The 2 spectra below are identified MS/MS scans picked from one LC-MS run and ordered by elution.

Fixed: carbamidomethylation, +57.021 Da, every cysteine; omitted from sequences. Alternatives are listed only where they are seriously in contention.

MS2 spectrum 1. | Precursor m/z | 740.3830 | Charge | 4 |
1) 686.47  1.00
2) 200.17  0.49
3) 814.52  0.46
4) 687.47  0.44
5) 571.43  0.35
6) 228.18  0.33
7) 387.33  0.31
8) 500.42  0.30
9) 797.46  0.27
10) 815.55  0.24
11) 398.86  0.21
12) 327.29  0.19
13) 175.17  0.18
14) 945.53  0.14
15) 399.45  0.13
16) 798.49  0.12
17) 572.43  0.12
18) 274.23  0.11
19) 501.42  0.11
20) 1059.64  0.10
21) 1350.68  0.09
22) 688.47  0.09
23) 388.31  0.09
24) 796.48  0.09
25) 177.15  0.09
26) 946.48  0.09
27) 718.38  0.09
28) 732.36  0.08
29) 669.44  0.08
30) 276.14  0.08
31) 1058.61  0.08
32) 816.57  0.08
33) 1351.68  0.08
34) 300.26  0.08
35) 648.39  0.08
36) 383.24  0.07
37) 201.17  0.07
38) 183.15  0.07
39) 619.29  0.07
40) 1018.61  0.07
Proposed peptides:
  NLVKTNCDLYEKLGEYGFQN[Deamidated]AILVR, probability 98%
Share of listed intensity explained: 80%
Cleavages seen: 13 of 24
Organism: Mus musculus
Annotated peaks: 175.17 y1, 200.17 a2, 228.18 b2, 274.23 y2, 327.29 b3, 387.33 y3, 388.31 y3 isotope, 500.42 y4, 501.42 y4 isotope, 571.43 y5, 572.43 y5 isotope, 669.44 y6-NH3, 686.47 y6, 687.47 y6 isotope, 797.46 y7-NH3, 798.49 y7-NH3 isotope, 814.52 y7, 815.55 y7 isotope, 945.53 b8, 946.48 b8 isotope, 1018.61 y9, 1058.61 b9, 1350.68 b11, 1351.68 b11 isotope

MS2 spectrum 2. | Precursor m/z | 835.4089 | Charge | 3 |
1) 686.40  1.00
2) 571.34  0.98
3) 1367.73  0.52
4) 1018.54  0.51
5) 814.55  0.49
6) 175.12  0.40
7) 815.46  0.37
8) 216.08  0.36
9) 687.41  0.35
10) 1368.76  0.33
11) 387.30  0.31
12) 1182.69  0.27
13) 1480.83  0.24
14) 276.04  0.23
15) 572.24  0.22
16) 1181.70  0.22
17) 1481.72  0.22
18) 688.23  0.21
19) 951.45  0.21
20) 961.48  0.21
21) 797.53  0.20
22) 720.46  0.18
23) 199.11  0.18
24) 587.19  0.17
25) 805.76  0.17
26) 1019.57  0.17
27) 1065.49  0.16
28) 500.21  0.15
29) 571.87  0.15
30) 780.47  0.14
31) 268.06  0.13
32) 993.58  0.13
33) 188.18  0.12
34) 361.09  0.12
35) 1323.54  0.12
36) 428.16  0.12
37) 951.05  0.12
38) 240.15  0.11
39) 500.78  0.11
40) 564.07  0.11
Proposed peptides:
  TNCDLYEKLGEYGFQN[Deamidated]AILVR, probability 98%
Share of listed intensity explained: 72%
Cleavages seen: 14 of 20
Organism: Mus musculus
Annotated peaks: 175.12 y1, 188.18 a2, 199.11 b2-NH3, 216.08 b2, 387.30 y3, 500.21 y4, 571.34 y5, 587.19 b5-NH3, 686.40 y6, 687.41 y6 isotope, 797.53 y7-NH3, 814.55 y7, 951.45 y16++, 961.48 y8, 1018.54 y9, 1019.57 y9 isotope, 1065.49 y18++, 1181.70 y10, 1323.54 b11, 1367.73 y12, 1368.76 y12 isotope, 1480.83 y13, 1481.72 y13 isotope

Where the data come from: The sample originates from Mus musculus. Peptides were produced with trypsin as the protease. MS2 resolution: low (0.5 m/z tolerance).